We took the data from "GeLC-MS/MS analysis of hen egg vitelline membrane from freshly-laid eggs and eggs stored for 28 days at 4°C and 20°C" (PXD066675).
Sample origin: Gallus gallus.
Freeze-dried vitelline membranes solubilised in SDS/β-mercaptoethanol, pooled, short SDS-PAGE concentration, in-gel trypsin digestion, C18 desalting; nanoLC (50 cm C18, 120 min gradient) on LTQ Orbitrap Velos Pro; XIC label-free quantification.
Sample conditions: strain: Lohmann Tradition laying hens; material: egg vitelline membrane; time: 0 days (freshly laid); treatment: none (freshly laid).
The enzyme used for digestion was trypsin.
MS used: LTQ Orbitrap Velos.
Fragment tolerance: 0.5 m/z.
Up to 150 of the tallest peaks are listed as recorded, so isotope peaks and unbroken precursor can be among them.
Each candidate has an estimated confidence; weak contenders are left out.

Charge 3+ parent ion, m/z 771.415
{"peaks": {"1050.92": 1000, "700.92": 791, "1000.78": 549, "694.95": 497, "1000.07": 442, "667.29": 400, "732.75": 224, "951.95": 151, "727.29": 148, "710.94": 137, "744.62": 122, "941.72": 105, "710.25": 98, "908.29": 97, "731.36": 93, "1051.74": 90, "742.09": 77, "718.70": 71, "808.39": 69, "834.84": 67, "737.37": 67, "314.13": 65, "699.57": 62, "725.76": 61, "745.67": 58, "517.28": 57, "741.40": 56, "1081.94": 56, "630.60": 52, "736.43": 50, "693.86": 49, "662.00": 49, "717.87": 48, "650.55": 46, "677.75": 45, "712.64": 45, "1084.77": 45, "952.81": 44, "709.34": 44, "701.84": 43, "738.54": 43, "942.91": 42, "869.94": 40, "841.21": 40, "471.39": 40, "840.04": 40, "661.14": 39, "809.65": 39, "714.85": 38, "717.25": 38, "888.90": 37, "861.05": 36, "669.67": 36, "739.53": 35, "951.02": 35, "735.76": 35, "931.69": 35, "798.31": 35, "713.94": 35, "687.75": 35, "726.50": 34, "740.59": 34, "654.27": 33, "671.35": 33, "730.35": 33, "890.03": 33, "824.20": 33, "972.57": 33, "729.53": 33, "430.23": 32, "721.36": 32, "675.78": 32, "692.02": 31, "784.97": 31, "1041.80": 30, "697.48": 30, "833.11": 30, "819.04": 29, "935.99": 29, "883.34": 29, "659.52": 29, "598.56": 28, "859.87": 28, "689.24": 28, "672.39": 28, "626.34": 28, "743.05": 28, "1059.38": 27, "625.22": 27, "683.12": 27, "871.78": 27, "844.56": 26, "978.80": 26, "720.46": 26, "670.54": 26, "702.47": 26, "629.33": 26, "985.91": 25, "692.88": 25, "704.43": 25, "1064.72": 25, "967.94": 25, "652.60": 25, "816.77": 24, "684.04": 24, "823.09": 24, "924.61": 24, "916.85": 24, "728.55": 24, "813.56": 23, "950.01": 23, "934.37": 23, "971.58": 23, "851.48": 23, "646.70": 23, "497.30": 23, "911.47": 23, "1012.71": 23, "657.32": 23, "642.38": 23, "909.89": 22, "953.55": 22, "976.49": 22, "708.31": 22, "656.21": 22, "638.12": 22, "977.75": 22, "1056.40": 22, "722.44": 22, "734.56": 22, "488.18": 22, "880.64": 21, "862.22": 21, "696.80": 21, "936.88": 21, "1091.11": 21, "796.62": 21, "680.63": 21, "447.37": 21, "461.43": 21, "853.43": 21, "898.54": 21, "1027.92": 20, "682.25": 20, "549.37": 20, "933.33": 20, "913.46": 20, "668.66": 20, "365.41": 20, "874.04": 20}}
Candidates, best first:
- VITPSFVDIFISK(+57.02)SATLTC(+57.02)R (70%)
Assignments: y6 (721.36) | y7 +S (808.39) | y12^2 (727.29) | y15^2 +FVD (908.29) | y16^2 +S (951.95) | y17^2 +P (1000.07) | y17^3 (667.29) | y18^2 +T (1050.92) | y18^3 (700.92) | b9 (972.57) | y19-18^3 or y19-17^3 (732.75) | b7 or b13-17^2 (744.62)